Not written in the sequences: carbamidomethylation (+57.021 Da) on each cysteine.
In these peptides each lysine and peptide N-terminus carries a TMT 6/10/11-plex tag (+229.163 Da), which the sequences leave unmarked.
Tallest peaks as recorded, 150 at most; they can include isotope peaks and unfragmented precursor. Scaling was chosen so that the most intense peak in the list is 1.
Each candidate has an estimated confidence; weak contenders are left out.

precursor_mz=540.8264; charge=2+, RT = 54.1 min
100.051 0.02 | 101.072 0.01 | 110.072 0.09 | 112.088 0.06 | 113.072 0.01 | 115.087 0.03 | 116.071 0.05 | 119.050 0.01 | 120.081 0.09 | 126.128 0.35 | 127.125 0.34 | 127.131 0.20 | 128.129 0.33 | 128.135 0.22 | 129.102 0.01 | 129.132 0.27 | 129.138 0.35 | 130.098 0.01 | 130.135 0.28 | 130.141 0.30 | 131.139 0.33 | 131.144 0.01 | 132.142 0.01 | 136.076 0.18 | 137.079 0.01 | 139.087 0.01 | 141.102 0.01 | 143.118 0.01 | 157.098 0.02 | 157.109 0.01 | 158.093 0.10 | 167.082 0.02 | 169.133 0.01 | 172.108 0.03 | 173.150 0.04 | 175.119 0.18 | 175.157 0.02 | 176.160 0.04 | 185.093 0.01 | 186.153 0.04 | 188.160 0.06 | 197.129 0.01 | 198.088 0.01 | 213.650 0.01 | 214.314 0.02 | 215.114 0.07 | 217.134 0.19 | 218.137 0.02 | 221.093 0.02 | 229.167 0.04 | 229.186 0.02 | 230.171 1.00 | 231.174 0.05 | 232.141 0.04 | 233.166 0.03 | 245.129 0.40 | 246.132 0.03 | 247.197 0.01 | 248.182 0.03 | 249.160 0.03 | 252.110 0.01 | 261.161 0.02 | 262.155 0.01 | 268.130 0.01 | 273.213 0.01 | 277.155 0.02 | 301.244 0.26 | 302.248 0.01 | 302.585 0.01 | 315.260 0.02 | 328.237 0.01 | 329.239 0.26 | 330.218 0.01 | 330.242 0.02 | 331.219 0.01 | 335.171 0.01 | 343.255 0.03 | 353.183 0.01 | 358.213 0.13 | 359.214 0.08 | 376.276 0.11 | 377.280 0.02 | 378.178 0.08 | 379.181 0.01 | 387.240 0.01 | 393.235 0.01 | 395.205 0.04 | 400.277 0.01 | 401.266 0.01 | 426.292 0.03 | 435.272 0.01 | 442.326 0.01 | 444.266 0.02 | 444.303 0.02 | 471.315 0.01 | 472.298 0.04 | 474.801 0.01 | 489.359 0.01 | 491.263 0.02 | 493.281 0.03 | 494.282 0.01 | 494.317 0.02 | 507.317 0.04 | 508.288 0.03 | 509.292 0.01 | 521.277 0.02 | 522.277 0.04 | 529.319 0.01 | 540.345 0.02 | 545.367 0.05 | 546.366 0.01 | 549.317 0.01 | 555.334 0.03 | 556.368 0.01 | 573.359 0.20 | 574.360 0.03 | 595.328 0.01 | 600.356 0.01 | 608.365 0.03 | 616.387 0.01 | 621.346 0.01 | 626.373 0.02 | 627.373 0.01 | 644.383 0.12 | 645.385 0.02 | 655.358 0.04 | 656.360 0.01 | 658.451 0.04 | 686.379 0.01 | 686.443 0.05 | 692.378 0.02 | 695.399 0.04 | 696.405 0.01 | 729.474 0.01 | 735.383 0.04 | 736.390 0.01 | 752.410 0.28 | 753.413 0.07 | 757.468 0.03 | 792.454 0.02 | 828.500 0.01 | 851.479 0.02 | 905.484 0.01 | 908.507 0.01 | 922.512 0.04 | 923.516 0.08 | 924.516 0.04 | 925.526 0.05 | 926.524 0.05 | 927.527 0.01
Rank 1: VPFIYGR (confidence 0.99)
Mods: only the fixed ones; Calculated monoisotopic mass: 1079.6331 Da; Bonds covered: 6 of 6; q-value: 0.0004; Source protein: Very-long-chain enoyl-CoA reductase (Tecr, Q9CY27); Position in protein: 109-115; Species: Mus musculus; Order taken from the database: none
Annotated peaks: 175.119 [y1]; 232.141 [y2]; 395.205 [y3]; 508.288 [y4]; 655.358 [y5]; 752.410 [y6]; 329.239 [b1]; 426.292 [b2]; 573.359 [b3]; 686.443 [b4]; 157.109 [y1-H2O]; 158.093 [y1-NH3]; 215.114 [y2-NH3]; 378.178 [y3-NH3]; 491.263 [y4-NH3]; 735.383 [y6-NH3]; 301.244 [a1]; 545.367 [a3]; 658.451 [a4]; 358.213 [internal-PFI]; 521.277 [internal-PFIY]; 112.088 [immonium R-NH3]; 120.081 [immonium F]; 136.076 [immonium Y]; 230.171 [tag ion]; 126.128 [reporter]; 127.125 [reporter]; 127.131 [reporter]; 128.129 [reporter]; 128.135 [reporter]; 129.132 [reporter]; 129.138 [reporter]; 130.135 [reporter]; 130.141 [reporter]; 131.139 [reporter]; 131.144 [reporter]; 132.142 [reporter 13C]; 137.079 [immonium Y 13C]; 231.174 [tag ion 13C]; 302.248 [a1 13C]; 330.242 [b1 13C]; 379.181 [y3-NH3 13C]; 509.292 [y4 13C]; 546.366 [a3 13C]; 574.360 [b3 13C]; 656.360 [y5 13C]; 736.390 [y6-NH3 13C]; 753.413 [y6 13C]
Looks chimeric with: EITALAPSTMK (3+, m/z 540.66): 376.276 [y1]; 472.298 [b2]; 507.317 [y2]; 608.365 [y3]; 644.383 [b4]; 695.399 [y4]; 757.468 [b5]; 792.454 [y5]; 828.500 [b6]

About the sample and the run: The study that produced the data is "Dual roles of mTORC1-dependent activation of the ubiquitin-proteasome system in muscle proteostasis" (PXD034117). Species sampled: Mus musculus. Conditions of this sample: material: skeletal muscle. Digested with trypsin. The experiment used Q Exactive HF as its mass spectrometer.